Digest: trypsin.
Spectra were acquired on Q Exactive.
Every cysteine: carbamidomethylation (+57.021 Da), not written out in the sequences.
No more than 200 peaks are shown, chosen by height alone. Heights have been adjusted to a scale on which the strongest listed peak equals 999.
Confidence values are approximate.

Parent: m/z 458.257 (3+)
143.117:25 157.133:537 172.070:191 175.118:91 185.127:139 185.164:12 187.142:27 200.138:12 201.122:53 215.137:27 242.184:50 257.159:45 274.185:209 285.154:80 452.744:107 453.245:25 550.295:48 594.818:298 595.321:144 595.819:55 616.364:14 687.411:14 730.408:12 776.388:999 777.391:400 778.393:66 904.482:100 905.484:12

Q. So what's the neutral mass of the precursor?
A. 1371.749 Da, calculated as (m/z − 1.00728) × 3.

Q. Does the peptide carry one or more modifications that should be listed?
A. No modification to report.

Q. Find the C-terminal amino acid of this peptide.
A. It is arginine (R).

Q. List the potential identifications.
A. ALGNIKPEFEVR, 99%

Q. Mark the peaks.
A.
y1 175.118
y2 274.185
y4 550.295
y6 776.388
y7 904.482
y7^2+ 452.744
y10^2+ 594.818
b2 185.127
y2-NH3 257.159
a2 157.133
internal-GN 172.070
internal-IK 242.184
internal-LGN 285.154
y7^2+ M+1 453.245
y10^2+ M+1 595.321
y10^2+ M+2 595.819
y6 M+1 777.391
y6 M+2 778.393
y7 M+1 905.484

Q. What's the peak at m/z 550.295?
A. m/z 550.295 = y4; the last 4 residues (FEVR), charge 1+.

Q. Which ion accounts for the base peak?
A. m/z 776.388 corresponds to y6, i.e. the last 6 residues (PEFEVR), charge 1+.

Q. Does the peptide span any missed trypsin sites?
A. None.